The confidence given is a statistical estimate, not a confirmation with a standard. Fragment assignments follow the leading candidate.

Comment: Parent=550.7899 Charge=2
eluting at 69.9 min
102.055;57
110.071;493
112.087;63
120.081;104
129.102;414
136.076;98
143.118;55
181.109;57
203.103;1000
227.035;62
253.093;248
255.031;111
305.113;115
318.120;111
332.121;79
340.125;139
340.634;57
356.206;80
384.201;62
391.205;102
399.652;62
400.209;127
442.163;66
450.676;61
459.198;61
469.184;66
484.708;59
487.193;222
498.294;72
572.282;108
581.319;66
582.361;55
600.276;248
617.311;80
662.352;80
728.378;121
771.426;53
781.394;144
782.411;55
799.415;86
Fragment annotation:
203.103 → y2
253.093 → b2
340.125 → b3
487.193 → b4
600.276 → b5
728.378 → b6
799.415 → b7
400.209 → b7^2
469.184 → b4-H2O
781.394 → b7-H2O
391.205 → b7-H2O^2
459.198 → a4
572.282 → a5
110.071 → Imm-H
120.081 → Imm-F
Assignment: HDSFLKAVPS
Conf.: very strong, 99%
Mods: none
Chemical formula: C50H77N13O15
Mass error: -0.9 ppm
Bond coverage: 7 of 9
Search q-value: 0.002
Protein match: Protein S100-A11 (S100A11, P31949)
Protein positions: 92-101
Species: Homo sapiens
Neutral mass: 1099.565 Da
Order not fixed by the main ion series: H1-D2, P9-S10

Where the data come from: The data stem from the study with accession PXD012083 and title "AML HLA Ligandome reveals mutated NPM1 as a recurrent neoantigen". The analysed material came from Homo sapiens. Sample details: material: peripheral blood mononuclear cells; clinical group: acute myeloid leukemia; extract: HLA-bound peptides (immunoprecipitation). Which protease was used? None; the peptides were measured undigested. The technique used to fragment the peptides was HCD.